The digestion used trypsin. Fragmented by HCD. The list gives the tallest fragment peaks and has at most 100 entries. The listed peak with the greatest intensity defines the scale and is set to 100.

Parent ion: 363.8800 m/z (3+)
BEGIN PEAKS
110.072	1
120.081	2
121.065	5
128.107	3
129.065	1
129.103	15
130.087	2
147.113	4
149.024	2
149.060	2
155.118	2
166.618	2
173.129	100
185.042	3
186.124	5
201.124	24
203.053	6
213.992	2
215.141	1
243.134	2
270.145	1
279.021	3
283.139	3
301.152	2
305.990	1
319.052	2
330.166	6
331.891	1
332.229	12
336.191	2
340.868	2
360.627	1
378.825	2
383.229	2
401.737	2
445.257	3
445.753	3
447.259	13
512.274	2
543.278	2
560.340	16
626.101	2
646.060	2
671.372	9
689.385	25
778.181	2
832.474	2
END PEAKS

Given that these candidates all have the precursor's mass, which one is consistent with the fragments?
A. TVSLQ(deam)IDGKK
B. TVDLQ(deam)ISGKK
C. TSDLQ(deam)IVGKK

Choice A, TVSLQ(deam)IDGKK.

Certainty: good, 90%
Matched peaks: 147.113 is y1 | 332.229 is y3 | 166.618 is y3²⁺ | 447.259 is y4 | 560.340 is y5 | 689.385 is y6 | 401.737 is y7²⁺ | 445.257 is y8²⁺ | 201.124 is b2 | 129.103 is y1-H2O | 130.087 is y1-NH3 | 671.372 is y6-H2O | 336.191 is y6-H2O²⁺ | 270.145 is b3-H2O | 383.229 is b4-H2O | 512.274 is b5-H2O | 173.129 is a2 | 186.124 is internal GK | 215.141 is internal LQ(deam)-CO | 243.134 is internal LQ(deam) | 301.152 is internal DGK | 330.166 is internal SLQ(deam)